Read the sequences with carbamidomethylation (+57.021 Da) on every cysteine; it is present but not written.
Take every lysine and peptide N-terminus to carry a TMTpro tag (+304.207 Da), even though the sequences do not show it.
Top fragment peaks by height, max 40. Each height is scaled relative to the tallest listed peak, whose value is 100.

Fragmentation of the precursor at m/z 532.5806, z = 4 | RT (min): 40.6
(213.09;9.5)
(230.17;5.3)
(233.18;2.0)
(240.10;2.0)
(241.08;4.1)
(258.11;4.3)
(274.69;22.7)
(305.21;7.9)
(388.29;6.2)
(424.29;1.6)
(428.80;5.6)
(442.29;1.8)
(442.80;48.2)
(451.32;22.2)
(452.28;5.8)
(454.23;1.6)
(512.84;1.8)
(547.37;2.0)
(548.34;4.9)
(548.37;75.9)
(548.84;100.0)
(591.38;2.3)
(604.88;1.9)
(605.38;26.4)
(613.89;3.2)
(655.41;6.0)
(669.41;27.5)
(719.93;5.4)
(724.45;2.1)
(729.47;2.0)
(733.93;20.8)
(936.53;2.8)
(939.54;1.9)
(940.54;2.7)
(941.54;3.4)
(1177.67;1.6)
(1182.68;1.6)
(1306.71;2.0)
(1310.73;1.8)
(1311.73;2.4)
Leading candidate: FKPDIQEIPK
Estimated probability: 99%
PTMs: only the fixed ones
Theoretical neutral mass: 2126.2921 Da
Precursor error: +0.6 ppm
Intensity explained: 83%
Backbone bonds with an ion: 8 of 9
Protein match: Wings apart-like protein homolog (WAPL, Q7Z5K2)
Position in protein: 51-60
Organism: Homo sapiens
Observed mass: 2126.293 Da
Matched peaks: 548.84 (b4²⁺); 548.37 (y2); 442.80 (b2²⁺); 669.41 (b6²⁺); 605.38 (b5²⁺); 274.69 (y2²⁺); 451.32 (y1); 733.93 (b7²⁺); 213.09 (int PD); 305.21 (intact tag); 452.28 (b1); 258.11 (int QE); 240.10 (int QE-H2O); 424.29 (a1); 454.23 (int PDIQ)

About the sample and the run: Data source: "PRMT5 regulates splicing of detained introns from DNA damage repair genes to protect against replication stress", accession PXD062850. Derived from Homo sapiens. Recorded for this sample: material: Merkel cell carcinoma cells. Proteolysis: trypsin. Spectra were acquired by HCD fragmentation; the instrument was Orbitrap Eclipse.